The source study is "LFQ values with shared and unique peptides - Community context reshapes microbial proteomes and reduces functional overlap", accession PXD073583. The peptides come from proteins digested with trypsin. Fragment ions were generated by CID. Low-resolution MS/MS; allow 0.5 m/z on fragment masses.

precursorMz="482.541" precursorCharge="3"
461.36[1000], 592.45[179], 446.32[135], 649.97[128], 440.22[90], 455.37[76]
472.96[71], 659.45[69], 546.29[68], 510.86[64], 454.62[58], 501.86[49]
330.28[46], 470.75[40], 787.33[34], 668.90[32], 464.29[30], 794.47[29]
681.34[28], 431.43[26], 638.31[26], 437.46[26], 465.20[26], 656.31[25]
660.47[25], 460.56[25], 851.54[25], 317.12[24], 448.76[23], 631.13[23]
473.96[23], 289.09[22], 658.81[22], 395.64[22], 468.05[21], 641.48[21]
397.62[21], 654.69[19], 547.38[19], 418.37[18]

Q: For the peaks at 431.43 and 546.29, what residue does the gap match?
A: The two peaks differ by 114.86; this matches aspartate (D), residue mass 115.03.

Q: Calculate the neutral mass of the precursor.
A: 1444.601 Da, i.e. (m/z − 1.00728) × 3.

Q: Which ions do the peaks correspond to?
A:
mz,ion
431.43,y3+ +FHK
546.29,y4+ +D
659.45,y5+ +L
330.28,y5++
446.32,y7++ +TM
510.86,y8++ +E
592.45,y9++ +Y
649.97,y10++ +D
656.31,b5+
787.33,b6+ +M
638.31,b5-H2O+
547.38,y4+ isotope
660.47,y5+ isotope

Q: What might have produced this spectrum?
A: M[+15.9949]DYETMLDFHK (0.99)

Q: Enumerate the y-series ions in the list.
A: y3, y4, y5, y7, y8, y9 and y10.

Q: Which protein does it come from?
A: Glucose-1-phosphate adenylyltransferase (glgC, A0A1M5XXM6, Butyrivibrio fibrisolvens), residues 133 to 143.